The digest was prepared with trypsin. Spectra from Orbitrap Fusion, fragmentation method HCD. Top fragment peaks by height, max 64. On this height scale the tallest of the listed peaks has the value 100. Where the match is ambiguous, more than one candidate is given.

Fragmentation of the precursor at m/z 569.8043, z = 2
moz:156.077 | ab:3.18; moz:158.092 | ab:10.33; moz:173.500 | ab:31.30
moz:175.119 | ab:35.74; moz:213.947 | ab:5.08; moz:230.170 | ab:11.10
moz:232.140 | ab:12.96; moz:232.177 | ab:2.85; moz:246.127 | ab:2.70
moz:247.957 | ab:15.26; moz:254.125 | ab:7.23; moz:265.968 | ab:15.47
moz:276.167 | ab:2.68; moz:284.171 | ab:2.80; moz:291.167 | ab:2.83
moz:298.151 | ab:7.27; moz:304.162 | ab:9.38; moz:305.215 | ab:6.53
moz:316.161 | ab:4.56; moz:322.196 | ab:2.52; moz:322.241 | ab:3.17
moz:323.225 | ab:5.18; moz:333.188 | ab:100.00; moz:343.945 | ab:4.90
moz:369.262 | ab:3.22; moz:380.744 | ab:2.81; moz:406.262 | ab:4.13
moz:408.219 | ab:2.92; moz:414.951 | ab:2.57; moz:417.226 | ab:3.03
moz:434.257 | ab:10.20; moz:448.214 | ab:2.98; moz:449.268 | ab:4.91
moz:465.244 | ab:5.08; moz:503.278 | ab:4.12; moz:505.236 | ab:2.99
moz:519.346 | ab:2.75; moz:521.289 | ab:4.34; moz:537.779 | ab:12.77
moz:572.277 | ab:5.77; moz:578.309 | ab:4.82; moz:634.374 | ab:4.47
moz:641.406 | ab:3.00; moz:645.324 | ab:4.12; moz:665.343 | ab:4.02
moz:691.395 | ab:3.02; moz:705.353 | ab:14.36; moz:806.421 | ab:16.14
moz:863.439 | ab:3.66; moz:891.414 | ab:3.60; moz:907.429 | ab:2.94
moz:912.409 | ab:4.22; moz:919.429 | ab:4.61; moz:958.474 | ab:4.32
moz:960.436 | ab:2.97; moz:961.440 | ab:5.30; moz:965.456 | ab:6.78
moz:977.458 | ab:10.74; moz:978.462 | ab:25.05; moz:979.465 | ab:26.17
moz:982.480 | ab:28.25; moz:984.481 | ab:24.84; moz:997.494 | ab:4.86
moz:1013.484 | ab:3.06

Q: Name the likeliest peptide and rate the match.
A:
* (tmtpro)-ESLGDGTR (0.99)

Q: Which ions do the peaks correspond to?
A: [(158.092, "y1-NH3+"), (175.119, "y1+"), (276.167, "y2+"), (305.215, "tag ion"), (316.161, "y3-NH3+"), (333.188, "y3+"), (406.262, "a1+"), (434.257, "b1+"), (448.214, "y4+"), (503.278, "b2-H2O+"), (505.236, "y5+"), (521.289, "b2+"), (634.374, "b3+"), (691.395, "b4+"), (705.353, "y7+"), (806.421, "b5+"), (863.439, "b6+")]